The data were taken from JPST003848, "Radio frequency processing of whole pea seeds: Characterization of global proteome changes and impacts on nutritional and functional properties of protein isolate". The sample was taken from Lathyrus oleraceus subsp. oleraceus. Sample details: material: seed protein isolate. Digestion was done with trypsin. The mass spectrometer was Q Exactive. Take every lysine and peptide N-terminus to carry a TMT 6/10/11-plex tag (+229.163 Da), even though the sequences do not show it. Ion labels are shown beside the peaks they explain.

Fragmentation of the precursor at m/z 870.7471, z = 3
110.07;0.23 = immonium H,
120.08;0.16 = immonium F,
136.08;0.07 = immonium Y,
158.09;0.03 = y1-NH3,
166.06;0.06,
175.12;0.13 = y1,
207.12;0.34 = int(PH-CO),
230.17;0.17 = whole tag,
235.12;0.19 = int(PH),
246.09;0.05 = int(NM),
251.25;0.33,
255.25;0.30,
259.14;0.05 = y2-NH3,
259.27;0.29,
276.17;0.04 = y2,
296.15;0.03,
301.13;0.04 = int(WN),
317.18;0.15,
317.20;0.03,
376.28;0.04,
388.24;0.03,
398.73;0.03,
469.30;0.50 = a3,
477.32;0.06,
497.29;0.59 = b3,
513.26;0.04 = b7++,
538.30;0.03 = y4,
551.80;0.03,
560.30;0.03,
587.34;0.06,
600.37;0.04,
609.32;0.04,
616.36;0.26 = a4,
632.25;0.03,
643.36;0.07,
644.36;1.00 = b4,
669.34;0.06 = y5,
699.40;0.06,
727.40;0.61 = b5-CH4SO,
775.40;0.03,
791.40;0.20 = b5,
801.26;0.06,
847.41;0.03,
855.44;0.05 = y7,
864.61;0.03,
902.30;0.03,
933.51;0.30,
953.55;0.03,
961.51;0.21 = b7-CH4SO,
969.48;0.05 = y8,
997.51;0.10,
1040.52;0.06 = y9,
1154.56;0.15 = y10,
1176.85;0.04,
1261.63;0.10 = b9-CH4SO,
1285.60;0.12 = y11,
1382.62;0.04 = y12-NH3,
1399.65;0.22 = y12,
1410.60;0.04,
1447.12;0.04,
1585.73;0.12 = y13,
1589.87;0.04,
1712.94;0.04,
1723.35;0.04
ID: D(-h2o)GIFM(ox)PHWNMNANSVMYVTR 80%